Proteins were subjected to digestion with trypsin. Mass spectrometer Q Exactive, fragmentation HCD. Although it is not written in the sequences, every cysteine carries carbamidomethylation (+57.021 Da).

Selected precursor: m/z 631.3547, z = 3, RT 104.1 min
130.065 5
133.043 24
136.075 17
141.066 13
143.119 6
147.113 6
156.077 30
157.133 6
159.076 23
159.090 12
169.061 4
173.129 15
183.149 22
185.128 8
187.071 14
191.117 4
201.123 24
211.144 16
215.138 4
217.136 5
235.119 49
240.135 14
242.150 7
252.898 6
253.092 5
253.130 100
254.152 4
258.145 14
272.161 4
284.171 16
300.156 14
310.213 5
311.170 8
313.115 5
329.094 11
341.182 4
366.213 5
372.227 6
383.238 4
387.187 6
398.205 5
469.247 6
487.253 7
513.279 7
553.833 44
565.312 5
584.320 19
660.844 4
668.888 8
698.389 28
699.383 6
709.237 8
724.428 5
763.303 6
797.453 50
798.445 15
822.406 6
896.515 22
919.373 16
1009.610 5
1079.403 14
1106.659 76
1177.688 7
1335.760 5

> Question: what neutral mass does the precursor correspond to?
From (m/z − 1.00728) × 3 we get 1891.042 Da.

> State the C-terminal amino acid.
Residue: lysine (K).

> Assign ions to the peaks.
{"147.113": "y1", "159.076": "a2", "169.061": "b2-H2O", "187.071": "b2", "240.135": "int(AAP)", "258.145": "int(LSG)", "272.161": "a3", "284.171": "y2", "300.156": "b3", "310.213": "int(PLV)", "341.182": "y6-NH3 2+", "366.213": "y3-NH3", "383.238": "y3", "387.187": "b4", "553.833": "y10 2+", "698.389": "y6", "797.453": "y7", "896.515": "y8", "1009.610": "y9", "1106.659": "y10", "1177.688": "y11", "1335.760": "y13"}

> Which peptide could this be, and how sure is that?
ADLSGISAAPLVVSEVVHK - confident, 99%

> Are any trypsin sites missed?
No missed cleavages.

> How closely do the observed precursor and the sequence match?
The mass error is +0.4 ppm, as the calculated m/z is 631.3544.